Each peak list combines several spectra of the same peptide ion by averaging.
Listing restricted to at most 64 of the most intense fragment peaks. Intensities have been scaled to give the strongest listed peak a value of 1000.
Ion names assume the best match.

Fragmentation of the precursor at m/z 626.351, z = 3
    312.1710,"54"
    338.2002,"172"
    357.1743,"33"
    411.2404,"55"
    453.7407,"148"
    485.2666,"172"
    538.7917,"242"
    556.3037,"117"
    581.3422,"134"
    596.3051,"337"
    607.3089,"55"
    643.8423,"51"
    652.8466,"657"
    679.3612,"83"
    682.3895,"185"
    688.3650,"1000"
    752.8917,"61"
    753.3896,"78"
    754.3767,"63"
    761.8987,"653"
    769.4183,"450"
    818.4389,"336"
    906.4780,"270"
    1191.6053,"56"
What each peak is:
312.17	y2
411.24	y3
581.34	y5
682.39	y6
769.42	y7
906.48	y8
453.74	y8++
538.79	y10++
1191.61	y11
596.31	y11++
652.85	y12++
688.37	y13++
761.90	y14++
818.44	y15++
643.84	y12-H2O++
679.36	y13-H2O++
752.89	y14-H2O++
753.39	y14-NH3++
338.20	b3-NH3
485.27	b4-NH3
556.30	b5-NH3
357.17	int ALDG
Proposed sequence: QLLFALDGLHSTGIVHR
Confidence: secure
PTMs: none
Formula: C85H137N25O23
Calculated mass: 1876.0319 Da
Explained intensity: 98%
Cleavages seen: 12 of 16
Stretches of unproven order: Q1-L2, G8-L9, G13-I14, H16-R17

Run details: Sampled organism(s): Zea mays. The data were collected using CID fragmentation.